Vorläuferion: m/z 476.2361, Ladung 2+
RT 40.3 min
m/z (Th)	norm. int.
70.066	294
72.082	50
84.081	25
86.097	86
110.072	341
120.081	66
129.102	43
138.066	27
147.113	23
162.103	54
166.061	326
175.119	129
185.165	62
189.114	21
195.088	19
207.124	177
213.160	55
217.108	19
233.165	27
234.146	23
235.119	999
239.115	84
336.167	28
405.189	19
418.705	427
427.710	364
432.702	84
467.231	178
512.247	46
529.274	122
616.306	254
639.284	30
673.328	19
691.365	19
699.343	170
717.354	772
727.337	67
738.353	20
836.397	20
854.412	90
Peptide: PHTSPQER, probability 99%
Modified residues: none
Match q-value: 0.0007
Marked peaks:
175.12,y1
529.27,y4
616.31,y5
717.35,y6
854.41,y7
427.71,y7(2+)
235.12,b2
336.17,b3
512.25,y4-17
699.34,y6-18
836.40,y7-18
418.71,y7-18(2+)
217.11,b2-18
405.19,b4-18
207.12,a2
467.23,precursor-18(2+)
239.12,internal HT
70.07,immonium P
110.07,immonium H

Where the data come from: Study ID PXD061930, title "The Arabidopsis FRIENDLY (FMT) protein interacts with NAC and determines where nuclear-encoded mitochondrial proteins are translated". Species of origin: Arabidopsis thaliana. The sample: material: seedlings; time: 8 days growth, 6 h biotin labelling; medium: liquid medium; extract: streptavidin-purified biotinylated proteins, on-bead trypsin digest. Enzyme used for proteolysis: trypsin. Source instrument: Q Exactive Plus.